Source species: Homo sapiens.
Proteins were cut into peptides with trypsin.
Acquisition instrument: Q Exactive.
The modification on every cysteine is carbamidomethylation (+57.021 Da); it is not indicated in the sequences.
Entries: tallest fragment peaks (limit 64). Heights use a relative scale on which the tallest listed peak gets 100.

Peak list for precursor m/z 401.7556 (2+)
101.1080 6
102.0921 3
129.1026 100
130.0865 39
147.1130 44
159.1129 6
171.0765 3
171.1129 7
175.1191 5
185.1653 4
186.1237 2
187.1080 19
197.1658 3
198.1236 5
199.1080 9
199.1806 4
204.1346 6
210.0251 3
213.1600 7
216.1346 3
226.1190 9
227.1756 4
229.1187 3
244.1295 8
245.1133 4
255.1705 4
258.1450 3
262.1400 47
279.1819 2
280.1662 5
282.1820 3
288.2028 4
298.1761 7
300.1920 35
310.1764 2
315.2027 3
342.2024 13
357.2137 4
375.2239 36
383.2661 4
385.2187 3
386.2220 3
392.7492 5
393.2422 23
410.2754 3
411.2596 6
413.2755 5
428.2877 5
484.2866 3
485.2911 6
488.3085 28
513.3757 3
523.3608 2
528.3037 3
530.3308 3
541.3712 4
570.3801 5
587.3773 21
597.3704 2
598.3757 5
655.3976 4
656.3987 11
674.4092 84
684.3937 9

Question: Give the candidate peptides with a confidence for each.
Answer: KSVLLDK
Reliability: 99%

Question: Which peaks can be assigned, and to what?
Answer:
129.10: y1-18
674.41: y6
262.14: y2
147.11: y1
130.09: y1-17
375.22: y3
300.19: int SVL
488.31: y4
393.24: precursor-17(2+)
587.38: y5
187.11: int SV
342.20: int LLD
656.40: b6
199.11: b2-17
244.13: y2-18
213.16: int VL
298.18: b3-17
159.11: int SV-28
101.11: a1
411.26: b4-17
428.29: b4
392.75: precursor-18(2+)
413.28: int SVLL
198.12: b2-18
245.11: y2-17
199.18: int LL-28
185.17: int VL-28
357.21: y3-18
227.18: int LL
541.37: b5
513.38: a5
216.13: b2
410.28: b4-18
229.12: int LD
315.20: b3
282.18: int SVL-18
523.36: b5-18

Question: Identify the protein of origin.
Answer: Collagen alpha-3(VI) chain (COL6A3, P12111), residues 2466 to 2472.

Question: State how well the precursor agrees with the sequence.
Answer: Computed m/z 401.7553, giving +0.8 ppm error.